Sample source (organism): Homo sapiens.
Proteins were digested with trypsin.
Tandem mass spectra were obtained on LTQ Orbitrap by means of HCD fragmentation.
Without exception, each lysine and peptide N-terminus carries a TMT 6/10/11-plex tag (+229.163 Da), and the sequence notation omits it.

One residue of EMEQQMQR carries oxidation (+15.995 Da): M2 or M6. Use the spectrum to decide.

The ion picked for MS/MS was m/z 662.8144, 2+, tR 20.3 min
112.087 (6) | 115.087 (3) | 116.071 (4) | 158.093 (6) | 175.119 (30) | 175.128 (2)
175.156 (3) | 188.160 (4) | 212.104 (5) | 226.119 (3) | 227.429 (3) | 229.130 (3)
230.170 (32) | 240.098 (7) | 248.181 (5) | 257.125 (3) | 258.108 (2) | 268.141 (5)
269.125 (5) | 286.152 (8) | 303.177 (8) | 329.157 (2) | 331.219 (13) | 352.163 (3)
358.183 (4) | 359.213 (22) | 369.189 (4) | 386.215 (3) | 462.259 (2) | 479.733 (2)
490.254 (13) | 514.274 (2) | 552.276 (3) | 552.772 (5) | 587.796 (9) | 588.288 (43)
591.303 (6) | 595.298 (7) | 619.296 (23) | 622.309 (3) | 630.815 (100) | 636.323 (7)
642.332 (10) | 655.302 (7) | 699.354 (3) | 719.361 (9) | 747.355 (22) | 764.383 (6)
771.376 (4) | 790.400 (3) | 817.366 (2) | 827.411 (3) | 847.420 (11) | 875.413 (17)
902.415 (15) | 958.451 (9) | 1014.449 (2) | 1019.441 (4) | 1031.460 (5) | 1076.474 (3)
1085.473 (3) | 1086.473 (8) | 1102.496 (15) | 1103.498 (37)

It is M6, and not M2, that fits b3+ at 619.296, b4+ at 747.355 and b5+ at 875.413. The site is M6, and the peptide is written EMEQQM(+15.99)QR.

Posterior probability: 99%
Fragment annotation:
* 630.82 = prec-CH4SO++
* 230.17 = cleaved tag
* 175.12 = y1+
* 619.30 = b3+
* 747.36 = b4+
* 359.21 = b1+
* 875.41 = b5+
* 902.42 = y7-CH4SO+
* 490.25 = b2+
* 331.22 = a1+
* 847.42 = a5+
* 642.33 = y5-CH4SO+
* 719.36 = a4+
* 958.45 = b6-CH4SO+
* 286.15 = y2-NH3+
* 303.18 = y2+
* 158.09 = y1-NH3+
* 591.30 = a3+
* 112.09 = Imm-R-NH3
* 771.38 = y6-CH4SO+
* 386.22 = y3-CH4SO+
* 514.27 = y4-CH4SO+
* 817.37 = y6-H2O+
* 462.26 = a2+